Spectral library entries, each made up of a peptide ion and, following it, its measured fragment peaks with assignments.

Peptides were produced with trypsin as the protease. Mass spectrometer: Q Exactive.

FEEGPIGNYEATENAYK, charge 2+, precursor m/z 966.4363
x = 120.081 y = 100 annotation = imm F
x = 127.039 y = 20
x = 127.087 y = 19 annotation = int(GP-CO)
x = 129.102 y = 51 annotation = y1-H2O
x = 130.086 y = 13 annotation = y1-NH3
x = 136.076 y = 39 annotation = imm Y
x = 145.050 y = 10
x = 147.113 y = 24 annotation = y1
x = 155.082 y = 38 annotation = int(GP)
x = 173.092 y = 11 annotation = int(AT)
x = 175.120 y = 13
x = 183.149 y = 84 annotation = int(PI-CO)
x = 186.091 y = 19
x = 187.059 y = 10
x = 200.139 y = 13
x = 205.071 y = 16
x = 211.144 y = 17 annotation = int(PI)
x = 212.103 y = 14
x = 228.134 y = 14
x = 240.170 y = 19
x = 241.081 y = 11
x = 244.093 y = 9 annotation = int(EN)
x = 249.123 y = 94 annotation = a2
x = 261.123 y = 12
x = 266.114 y = 31 annotation = int(EGP-H2O)
x = 268.165 y = 18 annotation = int(GPI)
x = 277.118 y = 65 annotation = b2
x = 284.123 y = 16 annotation = int(EGP)
x = 297.119 y = 9 annotation = int(ENA-H2O)
x = 300.155 y = 11
x = 310.176 y = 34 annotation = y2
x = 311.173 y = 13
x = 315.129 y = 9 annotation = int(ENA)
x = 316.112 y = 11 annotation = int(EEG)
x = 345.181 y = 10
x = 349.149 y = 10 annotation = int(NAY)
x = 351.203 y = 45
x = 369.218 y = 12
x = 379.198 y = 16
x = 381.214 y = 19 annotation = y3
x = 382.209 y = 15 annotation = int(PIGN)
x = 396.187 y = 16
x = 406.160 y = 9 annotation = b3
x = 414.198 y = 27
x = 416.178 y = 12 annotation = int(ATEN)
x = 460.243 y = 9
x = 480.247 y = 12
x = 482.263 y = 11
x = 487.207 y = 10
x = 489.764 y = 11
x = 495.256 y = 39 annotation = y4
x = 499.290 y = 12
x = 527.285 y = 12
x = 532.244 y = 11
x = 624.300 y = 20 annotation = y5
x = 645.329 y = 9
x = 725.346 y = 35 annotation = y6
x = 751.893 y = 29
x = 796.384 y = 42 annotation = y7
x = 872.955 y = 23
x = 925.425 y = 30 annotation = y8
x = 1088.488 y = 24 annotation = y9
x = 1202.535 y = 15 annotation = y10
x = 1259.553 y = 51 annotation = y11
Posterior probability: 99%

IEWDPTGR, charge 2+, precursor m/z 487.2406
x = 120.081 y = 29
x = 129.066 y = 4
x = 129.102 y = 46
x = 130.065 y = 9
x = 130.087 y = 3
x = 132.081 y = 3
x = 136.076 y = 10
x = 143.118 y = 4
x = 147.113 y = 5
x = 155.081 y = 3
x = 155.117 y = 3
x = 156.077 y = 5
x = 157.134 y = 3
x = 158.092 y = 4 annotation = y1-NH3
x = 159.091 y = 20 annotation = imm W
x = 169.133 y = 7
x = 170.060 y = 4
x = 171.077 y = 3
x = 171.112 y = 4 annotation = int(PT-CO)
x = 173.092 y = 3
x = 173.128 y = 6
x = 175.119 y = 15 annotation = y1
x = 183.113 y = 5
x = 183.149 y = 7
x = 185.165 y = 5
x = 187.071 y = 4
x = 187.106 y = 3
x = 187.144 y = 3
x = 189.087 y = 7
x = 197.128 y = 7
x = 199.108 y = 4 annotation = int(PT)
x = 201.123 y = 8
x = 211.144 y = 5
x = 215.139 y = 32 annotation = a2
x = 215.625 y = 3 annotation = y4^2
x = 217.081 y = 6
x = 217.133 y = 4
x = 226.119 y = 3
x = 240.134 y = 6
x = 243.134 y = 12 annotation = b2
x = 258.146 y = 3
x = 278.153 y = 3
x = 285.087 y = 5
x = 286.177 y = 3
x = 288.204 y = 3
x = 333.188 y = 3 annotation = y3
x = 368.200 y = 4
x = 386.211 y = 4
x = 409.192 y = 3
x = 412.231 y = 4 annotation = y4-H2O
x = 413.213 y = 8 annotation = y4-NH3
x = 430.241 y = 100 annotation = y4
x = 445.246 y = 4
x = 545.264 y = 6 annotation = y5
x = 547.323 y = 6
x = 588.316 y = 4
x = 630.357 y = 3
x = 646.390 y = 3
x = 701.395 y = 8
x = 731.347 y = 15 annotation = y6
x = 743.438 y = 3
x = 762.388 y = 4
x = 829.491 y = 4
x = 860.389 y = 5 annotation = y7
Posterior probability: 99%